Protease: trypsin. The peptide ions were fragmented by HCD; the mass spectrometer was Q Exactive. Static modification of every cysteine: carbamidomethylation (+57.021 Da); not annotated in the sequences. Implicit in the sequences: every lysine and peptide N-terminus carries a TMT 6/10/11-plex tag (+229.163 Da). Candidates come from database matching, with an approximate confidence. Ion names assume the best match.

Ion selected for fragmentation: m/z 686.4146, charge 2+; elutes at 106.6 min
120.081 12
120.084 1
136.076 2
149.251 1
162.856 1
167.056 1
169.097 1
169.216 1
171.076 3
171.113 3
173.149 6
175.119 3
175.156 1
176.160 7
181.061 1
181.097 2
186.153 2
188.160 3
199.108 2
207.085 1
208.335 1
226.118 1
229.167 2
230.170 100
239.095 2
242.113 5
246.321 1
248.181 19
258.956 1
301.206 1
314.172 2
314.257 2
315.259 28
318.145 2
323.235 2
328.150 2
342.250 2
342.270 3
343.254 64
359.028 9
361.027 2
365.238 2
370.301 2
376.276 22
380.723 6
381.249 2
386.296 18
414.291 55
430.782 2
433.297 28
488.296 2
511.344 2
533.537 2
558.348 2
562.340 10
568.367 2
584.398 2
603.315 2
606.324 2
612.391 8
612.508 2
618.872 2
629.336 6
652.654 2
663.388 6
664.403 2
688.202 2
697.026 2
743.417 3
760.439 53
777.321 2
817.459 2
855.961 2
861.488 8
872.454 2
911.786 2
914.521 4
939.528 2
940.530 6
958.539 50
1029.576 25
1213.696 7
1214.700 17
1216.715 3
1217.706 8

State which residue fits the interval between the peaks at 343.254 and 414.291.
Gap: 71.037 | Match: alanine (A) | Residue mass: 71.037

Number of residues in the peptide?
Length: 9 residues.

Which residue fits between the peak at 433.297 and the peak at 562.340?
Delta = 129.043; match: glutamate (E) (residue mass 129.043).

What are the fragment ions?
[(169.10, "internal AP"), (171.11, "internal PT-CO"), (181.10, "internal PT-H2O"), (199.11, "internal PT"), (230.17, "tag ion"), (315.26, "a1"), (328.15, "internal PTE"), (343.25, "b1"), (376.28, "y1"), (380.72, "y5++"), (386.30, "a2"), (414.29, "b2"), (433.30, "y2"), (511.34, "b3"), (562.34, "y3"), (584.40, "a4"), (612.39, "b4"), (663.39, "y4"), (743.42, "y5-NH3"), (760.44, "y5"), (861.49, "y6"), (939.53, "b7"), (940.53, "y7-H2O"), (958.54, "y7"), (1029.58, "y8")]

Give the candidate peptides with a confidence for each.
LAPTPTEGK [99%]

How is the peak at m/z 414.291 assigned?
The peak at m/z 414.291 is b2: the first 2 residues (LA), charge 1+.

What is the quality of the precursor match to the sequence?
The calculated m/z is 686.4160, so the error is -2.1 ppm.

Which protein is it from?
MICAL-like protein 2 (MICALL2, Q8IY33), residues 327 to 335.

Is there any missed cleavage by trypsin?
No missed sites.